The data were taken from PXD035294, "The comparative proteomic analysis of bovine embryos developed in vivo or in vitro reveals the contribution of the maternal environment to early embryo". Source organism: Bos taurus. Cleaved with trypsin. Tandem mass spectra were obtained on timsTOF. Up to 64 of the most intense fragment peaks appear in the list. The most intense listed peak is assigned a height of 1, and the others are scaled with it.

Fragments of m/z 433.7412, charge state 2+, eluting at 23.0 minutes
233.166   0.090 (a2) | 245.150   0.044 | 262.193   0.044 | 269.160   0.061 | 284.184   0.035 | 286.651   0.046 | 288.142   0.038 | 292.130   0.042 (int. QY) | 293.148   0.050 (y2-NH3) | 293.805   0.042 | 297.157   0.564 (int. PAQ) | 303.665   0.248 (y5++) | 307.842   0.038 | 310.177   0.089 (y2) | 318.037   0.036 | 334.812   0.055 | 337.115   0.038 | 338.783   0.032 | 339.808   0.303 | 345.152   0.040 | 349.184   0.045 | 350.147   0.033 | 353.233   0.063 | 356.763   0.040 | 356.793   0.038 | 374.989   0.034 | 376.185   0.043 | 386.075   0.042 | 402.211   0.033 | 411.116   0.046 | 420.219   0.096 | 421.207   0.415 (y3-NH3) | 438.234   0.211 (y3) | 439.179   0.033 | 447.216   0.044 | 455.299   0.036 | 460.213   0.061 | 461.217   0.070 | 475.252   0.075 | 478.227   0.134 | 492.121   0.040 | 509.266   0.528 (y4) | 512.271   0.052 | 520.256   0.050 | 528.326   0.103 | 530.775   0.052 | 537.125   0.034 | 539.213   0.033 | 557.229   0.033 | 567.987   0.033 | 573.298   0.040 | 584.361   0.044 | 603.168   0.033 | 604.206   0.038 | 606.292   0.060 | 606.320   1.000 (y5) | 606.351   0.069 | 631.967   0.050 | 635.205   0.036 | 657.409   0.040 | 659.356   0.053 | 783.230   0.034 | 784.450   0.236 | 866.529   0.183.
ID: FIPAQYK
Match confidence: highly likely
Calculated mass: 865.4698 Da
Mass error: -2.2 ppm
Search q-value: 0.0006
Protein: Protein-arginine deiminase (PADI6, A0AAA9TGP5)
Location: 481-487
Protein's organism: Bos taurus
Precursor neutral mass: 865.468 Da
Order not fixed by the main ion series: F1-I2, Y6-K7